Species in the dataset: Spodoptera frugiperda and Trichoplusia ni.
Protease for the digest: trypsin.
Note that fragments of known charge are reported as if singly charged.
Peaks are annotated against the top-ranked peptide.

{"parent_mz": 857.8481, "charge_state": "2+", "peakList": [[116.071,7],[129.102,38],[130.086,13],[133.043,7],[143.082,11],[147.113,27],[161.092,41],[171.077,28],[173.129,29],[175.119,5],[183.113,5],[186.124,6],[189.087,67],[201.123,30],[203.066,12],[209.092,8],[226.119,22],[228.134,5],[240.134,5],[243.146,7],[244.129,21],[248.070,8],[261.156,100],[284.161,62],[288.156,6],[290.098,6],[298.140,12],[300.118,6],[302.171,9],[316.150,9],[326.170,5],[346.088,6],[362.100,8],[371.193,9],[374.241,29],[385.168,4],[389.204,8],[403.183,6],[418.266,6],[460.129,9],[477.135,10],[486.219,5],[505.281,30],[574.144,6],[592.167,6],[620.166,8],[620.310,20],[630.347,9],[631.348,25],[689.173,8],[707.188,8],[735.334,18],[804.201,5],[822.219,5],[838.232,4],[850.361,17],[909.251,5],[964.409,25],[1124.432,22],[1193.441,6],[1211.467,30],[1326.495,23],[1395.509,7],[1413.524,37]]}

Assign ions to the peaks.
- 147.113: y1
- 261.156: y2
- 374.241: y3
- 505.281: y4
- 620.310: y5
- 735.334: y6
- 850.361: y7
- 964.409: y8
- 1124.432: y9
- 1211.467: y10
- 1326.495: y11
- 1413.524: y12
- 189.087: b2
- 302.171: b3
- 389.204: b4
- 129.102: y1-18
- 130.086: y1-17
- 243.146: y2-18
- 244.129: y2-17
- 1395.509: y12-18
- 171.077: b2-18
- 284.161: b3-18
- 371.193: b4-18
- 486.219: b5-18
- 161.092: a2
- 173.129: int(SL-28)
- 183.113: int(SL-18)
- 201.123: int(SL)
- 203.066: int(SD)
- 228.134: int(IN)
- 248.070: int(SC[Carbamidomethyl])
- 288.156: int(SLS)
- 290.098: int(SDS)
- 298.140: int(LSD-18)
- 316.150: int(LSD)
- 346.088: int(DDD)
- 362.100: int(DDM)
- 403.183: int(SLSD)
- 460.129: int(NDDD)
- 133.043: immonium C(cam)

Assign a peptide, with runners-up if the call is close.
TSLSDSC[Carbamidomethyl]NDDDMINK (0.99)

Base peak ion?
The peak at m/z 261.156 is assigned to y2, which represents the last 2 residues (NK), charge 1+.